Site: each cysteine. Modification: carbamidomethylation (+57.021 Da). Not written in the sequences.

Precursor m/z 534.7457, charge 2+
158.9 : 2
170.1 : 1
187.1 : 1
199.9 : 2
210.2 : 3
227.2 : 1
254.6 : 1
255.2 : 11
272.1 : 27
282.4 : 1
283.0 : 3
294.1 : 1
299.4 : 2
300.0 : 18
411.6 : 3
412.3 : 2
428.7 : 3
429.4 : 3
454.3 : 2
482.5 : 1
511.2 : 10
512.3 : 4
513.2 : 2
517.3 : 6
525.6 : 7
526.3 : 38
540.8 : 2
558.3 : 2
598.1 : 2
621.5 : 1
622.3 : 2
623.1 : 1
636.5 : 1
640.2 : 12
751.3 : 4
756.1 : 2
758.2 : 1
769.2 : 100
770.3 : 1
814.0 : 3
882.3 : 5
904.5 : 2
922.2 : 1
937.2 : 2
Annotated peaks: 272.1 [a2]; 300.0 [b2]; 511.2 [y4]; 512.3 [y4 iso1]; 525.6 [prec-H2O++]; 558.3 [b4]; 640.2 [y5]; 751.3 [y6-H2O]; 769.2 [y6]; 770.3 [y6 iso1]; 882.3 [y7]
Best candidate: WIEEGCFK
Probability correct: 0.99
Modified residues: only the fixed ones | Monoisotopic mass: 1067.4746 Da | Matched intensity: 64% | Backbone bonds with an ion: 4 of 7 | Measured neutral mass: 1067.477 Da | Residues whose order the peaks leave open: G5-K8

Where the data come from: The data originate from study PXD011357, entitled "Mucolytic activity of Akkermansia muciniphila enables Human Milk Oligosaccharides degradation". Organism(s): Akkermansia muciniphila ATCC BAA-835. Experimental condition: strain: Muc T (ATCC BAA-835); material: cells; genotype: wild type; medium: basal medium with 0.5% purified mucin; time: 15 h. Peptides were generated by digestion with trypsin. Mass spectrometer LTQ Orbitrap, fragmentation CID. Low-resolution MS/MS; allow 0.5 m/z on fragment masses.